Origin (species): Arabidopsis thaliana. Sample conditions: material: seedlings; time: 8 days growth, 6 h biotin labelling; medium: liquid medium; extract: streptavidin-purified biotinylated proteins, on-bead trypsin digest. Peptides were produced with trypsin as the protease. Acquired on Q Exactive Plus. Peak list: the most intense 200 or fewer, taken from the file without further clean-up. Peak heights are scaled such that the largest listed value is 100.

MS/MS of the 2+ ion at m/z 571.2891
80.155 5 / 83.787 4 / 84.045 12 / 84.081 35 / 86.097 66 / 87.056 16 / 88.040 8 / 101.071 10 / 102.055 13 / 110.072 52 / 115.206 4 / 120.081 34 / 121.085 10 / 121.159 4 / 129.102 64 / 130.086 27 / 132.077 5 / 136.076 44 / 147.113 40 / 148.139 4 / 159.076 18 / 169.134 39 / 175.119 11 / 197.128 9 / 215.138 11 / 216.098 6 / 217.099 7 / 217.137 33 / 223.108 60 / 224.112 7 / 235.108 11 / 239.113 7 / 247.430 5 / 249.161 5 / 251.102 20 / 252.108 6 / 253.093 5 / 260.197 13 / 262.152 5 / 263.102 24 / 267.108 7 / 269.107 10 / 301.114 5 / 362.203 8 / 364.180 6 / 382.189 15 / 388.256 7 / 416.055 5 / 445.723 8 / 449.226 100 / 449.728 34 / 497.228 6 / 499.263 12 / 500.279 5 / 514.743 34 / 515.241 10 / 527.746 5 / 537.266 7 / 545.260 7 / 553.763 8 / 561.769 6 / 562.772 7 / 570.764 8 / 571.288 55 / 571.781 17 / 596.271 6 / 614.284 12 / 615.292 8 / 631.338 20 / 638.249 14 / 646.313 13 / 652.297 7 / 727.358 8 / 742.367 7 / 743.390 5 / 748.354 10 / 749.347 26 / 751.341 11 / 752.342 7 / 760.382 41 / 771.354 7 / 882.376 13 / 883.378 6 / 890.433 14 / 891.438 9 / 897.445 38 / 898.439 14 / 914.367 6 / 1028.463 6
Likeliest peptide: LMHENEQLK (confidence 99%)
Mods: none | Formula: C48H80N14O16S | Calculated monoisotopic mass: 1140.5597 Da | Precursor mass error: +3.4 ppm | Share of listed intensity explained: 55% | Bond coverage: 7 of 8 | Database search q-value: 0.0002 | Order not shown by the fragments: N5-E6
Marked peaks: 84.045 (imm. E-H2O); 84.081 (imm. K-NH3); 86.097 (imm. L/I); 87.056 (imm. N); 101.071 (imm. Q); 102.055 (imm. E); 110.072 (imm. H); 129.102 (y1-H2O); 130.086 (y1-NH3); 147.113 (y1); 217.137 (a2); 239.113 (internal HE-CO); 260.197 (y2); 267.108 (internal HE); 269.107 (internal MH); 364.180 (b3-H2O); 382.189 (b3); 388.256 (y3); 449.226 (y7 2+); 449.728 (y7 2+ 13C); 500.279 (y4-NH3); 514.743 (y8 2+); 515.241 (y8 2+ 13C); 562.772 (precursor-NH3 2+); 571.288 (precursor 2+); 631.338 (y5); 742.367 (y6-H2O); 760.382 (y6); 882.376 (b7); 883.378 (b7 13C); 897.445 (y7)
Likely interfering peptide: SYYIDHNTK (2+, m/z 570.77): 251.102 (b2); 362.203 (y3); 499.263 (y4); 614.284 (y5); 890.433 (y7)